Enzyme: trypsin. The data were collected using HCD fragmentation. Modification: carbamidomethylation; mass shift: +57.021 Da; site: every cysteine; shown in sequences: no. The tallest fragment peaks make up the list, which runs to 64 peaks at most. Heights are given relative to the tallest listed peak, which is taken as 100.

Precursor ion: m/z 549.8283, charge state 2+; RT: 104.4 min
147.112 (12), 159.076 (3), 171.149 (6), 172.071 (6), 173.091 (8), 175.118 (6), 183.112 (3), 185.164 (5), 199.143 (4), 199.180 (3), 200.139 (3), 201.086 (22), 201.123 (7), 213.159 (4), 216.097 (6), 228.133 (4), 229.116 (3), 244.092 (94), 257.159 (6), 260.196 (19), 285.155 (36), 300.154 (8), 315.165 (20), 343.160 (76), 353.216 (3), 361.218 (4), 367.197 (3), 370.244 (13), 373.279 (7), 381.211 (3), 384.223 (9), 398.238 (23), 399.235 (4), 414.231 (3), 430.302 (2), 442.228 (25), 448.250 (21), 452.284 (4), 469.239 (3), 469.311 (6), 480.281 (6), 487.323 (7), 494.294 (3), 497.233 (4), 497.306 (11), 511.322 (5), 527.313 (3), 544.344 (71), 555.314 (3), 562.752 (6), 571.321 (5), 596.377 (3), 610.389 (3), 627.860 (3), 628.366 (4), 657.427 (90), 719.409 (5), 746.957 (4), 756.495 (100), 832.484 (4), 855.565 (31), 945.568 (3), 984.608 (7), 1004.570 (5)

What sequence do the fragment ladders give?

Converting the precursor at m/z 549.8283 (2+) to neutral mass gives 1097.642 Da.

y series (read from the C-terminus; start 19.018, water plus a proton):
y1 147.112: +128.094 = K
y2 260.196: +113.084 = L/I
y3 373.279: +113.083 = L/I
y4 487.323: +114.044 = N
y5 544.344: +57.021 = G
y6 657.427: +113.083 = L/I
y7 756.495: +99.068 = V
y8 855.565: +99.070 = V
y9 984.608: +129.043 = E
Spacing between the final y ion and MH+: 114.04 = possibly N, or G + G

The b-ion series, read from the N-terminus, with a start of 1.007 (one proton):
b2 244.092: +243.085 = a gap, perhaps D + Q, or E + N, or G + W
b3 343.160: +99.068 = V
b4 442.228: +99.068 = V
b5 555.314: +113.086 = L/I

Sequence with mass gaps: (114.04 Da)EVVLGNLLK. I and L are not distinguished.

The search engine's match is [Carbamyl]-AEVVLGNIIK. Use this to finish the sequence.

Gap 114.04 -> [Carbamyl]-A (114.043)
Total: 1097.644 Da calculated, 1097.642 Da from the precursor.

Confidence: 0.99
Peak assignments:
147.112	y1
260.196	y2
373.279	y3
487.323	y4
544.344	y5
657.427	y6
756.495	y7
855.565	y8
984.608	y9
244.092	b2
343.160	b3
442.228	b4
555.314	b5
469.311	y4-H2O
527.313	y5-NH3
216.097	a2
315.165	a3
414.231	a4
171.149	int VV-CO
172.071	int GN
185.164	int VL-CO
199.143	int VV
200.139	int NI-CO
201.123	int EV-CO
213.159	int VL
228.133	int NI
229.116	int EV
285.155	int LGN
384.223	int VLGN
398.238	int LGNI